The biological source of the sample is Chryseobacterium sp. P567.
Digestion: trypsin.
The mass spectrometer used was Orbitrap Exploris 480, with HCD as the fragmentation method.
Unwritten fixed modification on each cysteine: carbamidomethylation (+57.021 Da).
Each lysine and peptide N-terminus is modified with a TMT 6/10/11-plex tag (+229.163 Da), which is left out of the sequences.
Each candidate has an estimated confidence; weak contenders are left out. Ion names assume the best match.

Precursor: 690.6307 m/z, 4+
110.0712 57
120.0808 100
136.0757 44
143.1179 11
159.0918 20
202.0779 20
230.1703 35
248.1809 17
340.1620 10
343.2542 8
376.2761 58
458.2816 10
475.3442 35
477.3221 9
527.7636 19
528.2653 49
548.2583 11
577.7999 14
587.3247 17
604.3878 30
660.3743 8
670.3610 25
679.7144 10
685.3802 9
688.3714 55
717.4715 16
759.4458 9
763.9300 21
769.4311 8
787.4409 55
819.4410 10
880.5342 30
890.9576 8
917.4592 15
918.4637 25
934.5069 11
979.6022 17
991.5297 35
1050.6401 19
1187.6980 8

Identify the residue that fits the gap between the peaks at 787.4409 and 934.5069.
The separation is 147.0660, consistent with phenylalanine (F) at residue mass 147.0684.

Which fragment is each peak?
y1+ (376.2761), y2+ (475.3442), y3+ (604.3878), y4+ (717.4715), y5+ (880.5342), y6+ (979.6022), y7+ (1050.6401), y8+ (1187.6980), y11++ (763.9300), b1+ (343.2542), b2+ (458.2816), b3+ (587.3247), b4+ (688.3714), b5+ (787.4409), b6+ (934.5069), b7+ (991.5297), b14++ (890.9576), y12-H2O++ (819.4410), b4-H2O+ (670.3610), b5-H2O+ (769.4311), a4+ (660.3743), a5+ (759.4458), internal PNQ (340.1620), internal PNQHA (548.2583), Imm-H (110.0712), Imm-F (120.0808), Imm-Y (136.0757), whole tag (230.1703)

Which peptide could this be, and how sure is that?
#1 LDETVFGIEPNQHAVYLEVK: confident, 99%

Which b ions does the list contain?
b1, b2, b3, b4, b5, b6, b7 and b14.

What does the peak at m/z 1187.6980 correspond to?
m/z 1187.6980 = y8+; the last 8 residues (HAVYLEVK), charge 1+.

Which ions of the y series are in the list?
y1, y2, y3, y4, y5, y6, y7, y8 and y11.